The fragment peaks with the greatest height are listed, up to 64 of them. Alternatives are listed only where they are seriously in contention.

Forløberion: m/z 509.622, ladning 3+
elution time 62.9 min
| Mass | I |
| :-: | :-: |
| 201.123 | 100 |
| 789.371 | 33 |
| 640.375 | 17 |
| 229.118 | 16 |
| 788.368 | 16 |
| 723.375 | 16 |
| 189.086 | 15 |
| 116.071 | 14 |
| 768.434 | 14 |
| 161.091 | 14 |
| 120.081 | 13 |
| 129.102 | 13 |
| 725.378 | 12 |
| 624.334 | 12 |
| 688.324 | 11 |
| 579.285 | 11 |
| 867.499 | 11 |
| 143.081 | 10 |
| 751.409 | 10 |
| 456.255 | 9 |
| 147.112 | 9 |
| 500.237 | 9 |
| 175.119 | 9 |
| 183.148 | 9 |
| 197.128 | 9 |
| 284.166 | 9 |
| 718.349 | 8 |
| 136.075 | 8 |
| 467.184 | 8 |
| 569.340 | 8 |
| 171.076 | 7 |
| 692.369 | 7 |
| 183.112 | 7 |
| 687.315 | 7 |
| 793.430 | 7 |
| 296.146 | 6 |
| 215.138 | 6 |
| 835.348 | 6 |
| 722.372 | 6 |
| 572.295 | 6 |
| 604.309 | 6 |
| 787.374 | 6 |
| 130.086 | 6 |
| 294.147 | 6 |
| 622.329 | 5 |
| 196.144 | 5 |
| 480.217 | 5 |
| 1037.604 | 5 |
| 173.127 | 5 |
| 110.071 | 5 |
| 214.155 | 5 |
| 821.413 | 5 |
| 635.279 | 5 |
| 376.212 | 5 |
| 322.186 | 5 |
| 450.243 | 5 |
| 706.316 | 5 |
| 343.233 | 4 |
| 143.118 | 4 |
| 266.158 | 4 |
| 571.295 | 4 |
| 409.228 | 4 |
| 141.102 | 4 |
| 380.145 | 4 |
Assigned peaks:
y1 +K	147.112
y2 +H	284.166
y4 +TA	456.255
y5 +L	569.340
y6 +A	640.375
y7 +Q	768.434
y8 +V	867.499
y10 +GL	1037.604
b2 +ST	189.086
y1-H2O	129.102
y1-NH3	130.086
y2-H2O	266.158
y7-NH3	751.409
y7-NH3++	376.212
b2-H2O	171.076
a2	161.091
imm(H)	110.071
ID: STTSLGLVQALTAHK (0.99)
Formula: C66H115N19O22
Calculated mass: 1525.8464 Da
Matched intensity: 25%
Bonds covered: 9 of 14
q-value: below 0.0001
Order not shown by the fragments: S1-T2, T3-L5, G6-L7, T12-A13

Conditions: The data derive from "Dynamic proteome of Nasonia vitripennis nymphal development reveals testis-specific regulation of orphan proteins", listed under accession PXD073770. The material is from Nasonia vitripennis. Protein cleavage by trypsin. Spectrometer: Q Exactive HF.